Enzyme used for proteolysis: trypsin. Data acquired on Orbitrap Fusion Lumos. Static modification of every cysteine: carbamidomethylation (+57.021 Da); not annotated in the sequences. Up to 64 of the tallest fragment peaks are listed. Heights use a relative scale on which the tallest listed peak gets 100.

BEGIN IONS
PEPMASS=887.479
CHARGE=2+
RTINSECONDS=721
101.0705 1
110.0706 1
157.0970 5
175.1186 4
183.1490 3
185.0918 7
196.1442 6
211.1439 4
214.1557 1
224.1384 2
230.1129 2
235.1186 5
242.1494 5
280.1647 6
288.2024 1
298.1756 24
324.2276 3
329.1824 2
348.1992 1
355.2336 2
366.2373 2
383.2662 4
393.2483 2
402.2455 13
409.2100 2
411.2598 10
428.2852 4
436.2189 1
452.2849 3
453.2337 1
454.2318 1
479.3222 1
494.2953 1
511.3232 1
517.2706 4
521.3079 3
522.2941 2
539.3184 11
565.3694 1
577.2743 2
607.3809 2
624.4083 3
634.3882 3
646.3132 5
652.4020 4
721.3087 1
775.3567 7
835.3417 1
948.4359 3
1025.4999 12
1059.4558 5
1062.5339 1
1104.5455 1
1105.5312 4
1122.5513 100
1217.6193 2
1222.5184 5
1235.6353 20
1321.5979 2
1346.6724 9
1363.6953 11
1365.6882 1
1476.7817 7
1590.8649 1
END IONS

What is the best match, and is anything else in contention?
SPLLQLPHIEEDNLR
Estimated confidence: very high, 99%
Next best: n/a

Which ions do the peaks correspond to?
101.0705 = Imm-Q; 110.0706 = Imm-H; 157.0970 = a2; 175.1186 = y1; 183.1490 = PL-CO internal; 185.0918 = b2; 211.1439 = PL internal; 214.1557 = LQ-CO internal; 235.1186 = PH internal; 242.1494 = LQ internal; 280.1647 = b3-H2O; 288.2024 = y2; 298.1756 = b3; 324.2276 = PLL internal; 355.2336 = LLQ internal; 383.2662 = a4; 393.2483 = b4-H2O; 402.2455 = y3; 411.2598 = b4; 452.2849 = PLLQ internal; 511.3232 = a5; 517.2706 = y4; 521.3079 = b5-H2O; 522.2941 = b5-NH3; 539.3184 = b5; 565.3694 = PLLQL internal; 624.4083 = a6; 634.3882 = b6-H2O; 646.3132 = y5; 652.4020 = b6; 721.3087 = PHIEED internal; 775.3567 = y6; 1025.4999 = y8; 1104.5455 = y9-H2O; 1105.5312 = y9-NH3; 1122.5513 = y9; 1217.6193 = y10-H2O; 1235.6353 = y10; 1346.6724 = y11-NH3; 1363.6953 = y11; 1476.7817 = y12

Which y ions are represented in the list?
y1, y2, y3, y4, y5, y6, y8, y9, y10, y11 and y12.

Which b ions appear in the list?
b2, b3, b4, b5 and b6.

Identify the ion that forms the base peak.
m/z 1122.5513: y9, the last 9 residues (PHIEEDNLR), charge 1+.